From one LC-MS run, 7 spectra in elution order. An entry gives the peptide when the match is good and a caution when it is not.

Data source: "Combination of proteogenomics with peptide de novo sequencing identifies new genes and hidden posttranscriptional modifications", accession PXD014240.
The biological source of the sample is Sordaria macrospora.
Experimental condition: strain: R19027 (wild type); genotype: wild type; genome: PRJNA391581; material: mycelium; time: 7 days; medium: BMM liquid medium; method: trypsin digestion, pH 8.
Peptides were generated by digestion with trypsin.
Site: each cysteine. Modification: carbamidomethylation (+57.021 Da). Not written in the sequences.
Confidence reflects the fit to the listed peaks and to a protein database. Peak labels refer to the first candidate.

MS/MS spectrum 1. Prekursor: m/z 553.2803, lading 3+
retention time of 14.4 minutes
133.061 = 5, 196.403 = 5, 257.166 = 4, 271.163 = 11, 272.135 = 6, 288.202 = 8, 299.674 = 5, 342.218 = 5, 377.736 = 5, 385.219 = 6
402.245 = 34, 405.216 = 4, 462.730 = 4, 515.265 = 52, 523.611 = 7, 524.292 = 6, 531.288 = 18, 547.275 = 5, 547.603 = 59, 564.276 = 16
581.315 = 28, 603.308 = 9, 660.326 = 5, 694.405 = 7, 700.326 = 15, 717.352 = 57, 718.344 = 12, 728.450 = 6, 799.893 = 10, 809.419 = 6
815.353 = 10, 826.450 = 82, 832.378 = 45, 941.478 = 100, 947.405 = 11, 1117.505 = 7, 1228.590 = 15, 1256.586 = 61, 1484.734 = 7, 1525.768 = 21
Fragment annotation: none
Proposed sequence: unidentified

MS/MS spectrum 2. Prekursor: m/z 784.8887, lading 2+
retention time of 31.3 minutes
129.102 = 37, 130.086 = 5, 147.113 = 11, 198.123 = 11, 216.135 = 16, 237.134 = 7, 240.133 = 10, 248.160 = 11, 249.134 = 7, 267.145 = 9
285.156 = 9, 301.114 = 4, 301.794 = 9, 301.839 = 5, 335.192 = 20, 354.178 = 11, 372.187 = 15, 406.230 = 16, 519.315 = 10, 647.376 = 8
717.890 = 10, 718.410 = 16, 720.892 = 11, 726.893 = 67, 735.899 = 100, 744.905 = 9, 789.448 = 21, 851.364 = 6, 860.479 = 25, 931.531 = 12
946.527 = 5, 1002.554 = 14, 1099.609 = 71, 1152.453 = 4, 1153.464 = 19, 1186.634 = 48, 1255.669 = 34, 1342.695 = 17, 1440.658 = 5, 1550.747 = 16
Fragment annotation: 735.90 precursor-H3PO4(2+); 1099.61 y12; 129.10 y1-H2O; 1255.67 y14-H3PO4; 860.48 y9; 789.45 y8; 335.19 y3; 1342.70 y15-H3PO4; 406.23 y4; 718.41 y7; 216.14 b2; 372.19 b4-H3PO4; 1002.55 y11; 931.53 y10; 198.12 b2-H2O; 248.16 y2; 147.11 y1; 519.32 y5; 240.13 internal PAA; 285.16 b3-H2O; 647.38 y6; 851.36 b9; 130.09 y1-NH3; 1440.66 y15
Proposed sequence: KSSS[+79.9663]PAAAAAQLASTK
Estimated probability: 70%
Also possible: KSS[+79.9663]SPAAAAAQLASTK (confidence 30%)

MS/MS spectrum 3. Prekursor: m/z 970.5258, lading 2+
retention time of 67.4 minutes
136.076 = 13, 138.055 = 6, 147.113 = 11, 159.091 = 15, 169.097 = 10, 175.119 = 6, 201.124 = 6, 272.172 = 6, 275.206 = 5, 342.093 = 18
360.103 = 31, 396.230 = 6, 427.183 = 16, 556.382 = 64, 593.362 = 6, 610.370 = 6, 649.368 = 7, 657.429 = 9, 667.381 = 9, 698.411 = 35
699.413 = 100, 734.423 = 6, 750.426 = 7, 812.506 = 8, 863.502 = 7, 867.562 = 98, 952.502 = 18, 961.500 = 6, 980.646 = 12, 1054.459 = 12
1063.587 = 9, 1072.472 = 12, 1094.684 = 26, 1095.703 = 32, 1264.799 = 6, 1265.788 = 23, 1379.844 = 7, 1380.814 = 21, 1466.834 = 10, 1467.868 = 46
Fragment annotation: 867.56 y8; 556.38 y5; 360.10 b3; 1094.68 y10; 342.09 b3-H2O; 1054.46 b10-H2O; 1072.47 b10; 980.65 y9; 147.11 y1; 1466.83 y14; 169.10 internal PA; 657.43 y6; 1379.84 y13; 201.12 internal IS; 961.50 precursor-NH3(2+); 593.36 internal PLTPAL; 1264.80 y12; 275.21 y2
Proposed sequence: EDDISN[+0.9840]GLNLPLTPALKK as its M+1 isotope
Estimated probability: 90%
Chemical formula: C85H143N21O30; Calculated monoisotopic mass: 1938.0310 Da; Matched intensity: 46%

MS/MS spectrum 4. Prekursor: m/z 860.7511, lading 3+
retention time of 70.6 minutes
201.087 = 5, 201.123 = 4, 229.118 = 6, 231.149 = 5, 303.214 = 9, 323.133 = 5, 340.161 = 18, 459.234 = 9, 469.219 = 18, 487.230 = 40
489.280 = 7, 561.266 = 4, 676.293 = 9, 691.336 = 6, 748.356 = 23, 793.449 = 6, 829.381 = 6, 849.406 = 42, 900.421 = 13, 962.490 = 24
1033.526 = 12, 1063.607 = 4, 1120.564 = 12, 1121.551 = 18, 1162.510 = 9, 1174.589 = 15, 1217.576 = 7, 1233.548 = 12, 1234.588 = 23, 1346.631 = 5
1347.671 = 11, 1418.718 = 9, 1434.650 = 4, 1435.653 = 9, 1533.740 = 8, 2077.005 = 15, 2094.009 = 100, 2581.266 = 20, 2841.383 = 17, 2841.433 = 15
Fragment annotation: 2094.01 y21; 849.41 y8; 487.23 b4; 962.49 y9; 1234.59 y12; 748.36 y7; 340.16 b3; 469.22 b4-H2O; 2077.01 y21-NH3; 900.42 b9; 1233.55 b12; 1033.53 y10; 1120.56 y11; 1347.67 y13; 303.21 y2; 459.23 a4; 1418.72 y14; 1162.51 b11; 1533.74 y15; 489.28 y4; 1217.58 b24(2+); 829.38 b8; 691.34 y6; 323.13 b3-NH3; 1346.63 b13; 561.27 internal PSSAAF
Proposed sequence: N[-17.0265]NKFPSSAAFDAINSALTGSDADRK
Estimated probability: 35%
Also possible: NN[-17.0265]KFPSSAAFDAINSALTGSDADRK (confidence 35%)

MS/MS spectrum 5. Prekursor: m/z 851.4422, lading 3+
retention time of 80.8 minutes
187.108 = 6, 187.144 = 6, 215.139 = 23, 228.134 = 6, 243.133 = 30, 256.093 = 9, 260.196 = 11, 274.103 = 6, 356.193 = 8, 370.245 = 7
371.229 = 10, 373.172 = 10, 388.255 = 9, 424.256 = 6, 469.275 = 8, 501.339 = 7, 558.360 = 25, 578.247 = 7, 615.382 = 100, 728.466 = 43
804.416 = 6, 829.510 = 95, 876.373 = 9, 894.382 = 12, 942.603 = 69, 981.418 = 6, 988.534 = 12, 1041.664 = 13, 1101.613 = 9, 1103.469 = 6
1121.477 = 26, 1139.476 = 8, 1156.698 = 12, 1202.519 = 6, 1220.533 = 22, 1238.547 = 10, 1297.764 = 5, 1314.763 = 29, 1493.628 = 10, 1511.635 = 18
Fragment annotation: 615.38 y6; 829.51 y8; 942.60 y9; 728.47 y7; 243.13 b2; 1314.76 y13; 1121.48 b12-H2O; 558.36 y5; 215.14 a2; 1220.53 b13-H2O; 1511.64 b16; 1041.66 y10; 1156.70 y11; 894.38 b9; 260.20 y2; 1238.55 b13; 371.23 y3-NH3; 1493.63 b16-H2O; 373.17 internal VGTD; 876.37 b9-H2O; 388.26 y3; 256.09 internal GTD-H2O; 1139.48 b12; 356.19 internal GGLQ; 578.25 b5; 501.34 y4; 370.25 y3-H2O; 228.13 internal LGG; 981.42 b10; 274.10 internal GTD
Proposed sequence: IQ[+0.9840]YGDGSTASGTVGTDVITLGGLQIK
Estimated probability: 98%
Chemical formula: C110H182N28O41; Calculated monoisotopic mass: 2551.3017 Da; Matched intensity: 90%

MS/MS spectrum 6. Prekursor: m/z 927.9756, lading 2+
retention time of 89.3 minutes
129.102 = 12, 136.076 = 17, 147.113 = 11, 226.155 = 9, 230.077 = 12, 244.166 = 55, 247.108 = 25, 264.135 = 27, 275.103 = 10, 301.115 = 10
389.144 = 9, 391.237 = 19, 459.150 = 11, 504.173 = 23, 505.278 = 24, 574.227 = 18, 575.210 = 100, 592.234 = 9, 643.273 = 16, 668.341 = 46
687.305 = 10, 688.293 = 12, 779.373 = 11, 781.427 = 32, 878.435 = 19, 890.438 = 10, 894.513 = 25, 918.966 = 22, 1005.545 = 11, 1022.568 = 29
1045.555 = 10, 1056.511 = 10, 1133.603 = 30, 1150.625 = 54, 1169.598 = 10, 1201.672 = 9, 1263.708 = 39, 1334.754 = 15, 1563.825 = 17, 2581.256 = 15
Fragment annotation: 575.21 b5-NH3; 244.17 y2; 1150.63 y9; 668.34 y5; 1263.71 y10; 781.43 y6; 1133.60 y9-NH3; 1022.57 y8; 264.14 a2; 894.51 y7; 505.28 y4; 504.17 b4-NH3; 918.97 precursor-H2O(2+); 391.24 y3; 574.23 b5-H2O; 1563.83 y13; 136.08 imm Y; 1334.75 y11; 230.08 internal N[+0.9840]N; 688.29 b6-NH3; 129.10 y1-H2O; 147.11 y1; 1005.55 y8-NH3; 275.10 b2-NH3; 301.12 internal N[+0.9840]NA; 687.31 b6-H2O; 1169.60 b10-H2O; 1056.51 b9-H2O; 226.16 y2-H2O; 389.14 b3-H2O; 592.23 b5
Proposed sequence: QYN[+0.9840]NAIQQLLYNFPK
Estimated probability: 60%
Also possible: QYNN[+0.9840]AIQQLLYNFPK (confidence 35%)

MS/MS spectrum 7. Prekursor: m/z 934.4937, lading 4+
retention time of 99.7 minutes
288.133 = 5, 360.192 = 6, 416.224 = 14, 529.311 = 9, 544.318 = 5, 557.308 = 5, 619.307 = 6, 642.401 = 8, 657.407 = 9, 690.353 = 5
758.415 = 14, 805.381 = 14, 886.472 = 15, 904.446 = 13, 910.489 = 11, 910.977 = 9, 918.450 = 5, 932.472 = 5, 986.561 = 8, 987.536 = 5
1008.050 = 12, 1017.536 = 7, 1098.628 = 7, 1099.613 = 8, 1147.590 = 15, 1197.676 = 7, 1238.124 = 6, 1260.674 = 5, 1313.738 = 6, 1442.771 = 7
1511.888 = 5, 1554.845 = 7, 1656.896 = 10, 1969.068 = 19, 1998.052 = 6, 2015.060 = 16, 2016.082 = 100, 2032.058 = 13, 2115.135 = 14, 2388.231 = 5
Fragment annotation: none
Proposed sequence: not identified